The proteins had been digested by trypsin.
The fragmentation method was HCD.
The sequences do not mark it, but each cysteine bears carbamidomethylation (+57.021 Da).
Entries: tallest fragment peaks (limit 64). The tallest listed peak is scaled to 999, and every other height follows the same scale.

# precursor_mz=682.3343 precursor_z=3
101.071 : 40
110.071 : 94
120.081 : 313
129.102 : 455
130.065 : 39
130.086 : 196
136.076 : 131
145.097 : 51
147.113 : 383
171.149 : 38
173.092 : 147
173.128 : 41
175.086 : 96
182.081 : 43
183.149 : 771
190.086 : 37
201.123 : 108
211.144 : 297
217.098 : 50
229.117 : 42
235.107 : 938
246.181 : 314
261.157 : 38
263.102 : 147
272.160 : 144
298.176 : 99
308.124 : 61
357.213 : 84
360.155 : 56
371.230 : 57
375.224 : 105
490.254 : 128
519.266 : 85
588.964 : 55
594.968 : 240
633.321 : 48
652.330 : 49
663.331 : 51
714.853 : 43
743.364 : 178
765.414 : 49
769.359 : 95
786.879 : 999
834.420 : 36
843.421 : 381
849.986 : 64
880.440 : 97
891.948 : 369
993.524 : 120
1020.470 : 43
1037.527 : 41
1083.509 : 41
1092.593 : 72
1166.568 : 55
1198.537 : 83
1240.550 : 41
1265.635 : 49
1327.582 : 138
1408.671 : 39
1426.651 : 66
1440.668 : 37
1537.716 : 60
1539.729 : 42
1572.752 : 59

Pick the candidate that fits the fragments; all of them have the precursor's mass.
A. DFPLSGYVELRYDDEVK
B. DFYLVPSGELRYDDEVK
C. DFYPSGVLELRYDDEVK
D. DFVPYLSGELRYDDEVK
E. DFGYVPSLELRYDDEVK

A; DFPLSGYVELRYDDEVK.

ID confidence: very strong
Annotated peaks:
mz,ion
786.879,y13^2
235.107,a2
183.149,internal PL-CO
129.102,y1-H2O
147.113,y1
843.421,y14^2
891.948,y15^2
246.181,y2
120.081,F immonium
211.144,internal PL
594.968,y15^3
130.086,y1-NH3
743.364,y12^2
263.102,b2
136.076,Y immonium
490.254,y4
201.123,internal LS
375.224,y3
298.176,internal PLS
519.266,y8^2
357.213,y3-H2O
308.124,internal SGY
1572.752,y13
360.155,b3
1166.568,y9
1265.635,y10
633.321,y10^2
714.853,y11^2
229.117,internal VE
173.128,internal LS-CO
1037.527,y8
834.420,y14-H2O^2